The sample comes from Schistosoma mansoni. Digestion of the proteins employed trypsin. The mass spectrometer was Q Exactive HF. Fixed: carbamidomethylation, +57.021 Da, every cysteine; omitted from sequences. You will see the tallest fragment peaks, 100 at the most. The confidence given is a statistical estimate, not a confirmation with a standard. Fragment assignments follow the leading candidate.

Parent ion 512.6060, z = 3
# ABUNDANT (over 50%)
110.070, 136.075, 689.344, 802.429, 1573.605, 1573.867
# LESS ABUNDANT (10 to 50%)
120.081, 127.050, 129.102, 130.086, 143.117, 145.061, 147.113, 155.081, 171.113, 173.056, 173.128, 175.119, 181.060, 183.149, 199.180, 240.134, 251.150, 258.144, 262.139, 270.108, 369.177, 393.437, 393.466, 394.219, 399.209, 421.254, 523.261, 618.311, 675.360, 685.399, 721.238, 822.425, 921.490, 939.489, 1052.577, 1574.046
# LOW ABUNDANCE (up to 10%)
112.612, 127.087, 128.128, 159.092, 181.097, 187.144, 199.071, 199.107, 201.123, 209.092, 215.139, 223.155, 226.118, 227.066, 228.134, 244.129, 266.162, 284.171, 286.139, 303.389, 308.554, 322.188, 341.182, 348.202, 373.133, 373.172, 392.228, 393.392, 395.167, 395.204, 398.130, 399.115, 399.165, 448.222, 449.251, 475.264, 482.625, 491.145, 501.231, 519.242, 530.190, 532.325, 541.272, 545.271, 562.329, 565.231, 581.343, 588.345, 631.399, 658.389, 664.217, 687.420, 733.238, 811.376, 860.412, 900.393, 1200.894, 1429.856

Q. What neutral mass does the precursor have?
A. Multiplying (m/z − 1.00728) by 3 gives a neutral mass of 1534.796 Da.

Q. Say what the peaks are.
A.
y1: 147.113
y2: 262.139
y4: 519.242
y5: 618.311
y6: 689.344
y7: 802.429
y8: 939.489
y9: 1052.577
b2: 173.056
b3: 286.139
y1-18: 129.102
y1-17: 130.086
y2-18: 244.129
y3-18: 373.172
y4-18: 501.231
y8-18: 921.490
b4-18: 369.177
a2: 145.061
a3: 258.144
internal HLA: 322.188
internal PLH: 348.202
internal QED: 373.133
internal HLAV: 421.254
internal TPLH: 449.251
internal PLHLA: 532.325
immonium H: 110.070

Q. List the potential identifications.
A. DGLTPLHLAVQEDK, probability 99%

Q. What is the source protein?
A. ZU5 domain-containing protein (A0A5K4FFN6), residues 921 to 934; the same sequence is also encoded elsewhere (other genes: 2).

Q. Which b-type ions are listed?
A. b2 and b3.

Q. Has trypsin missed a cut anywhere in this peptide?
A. None were missed.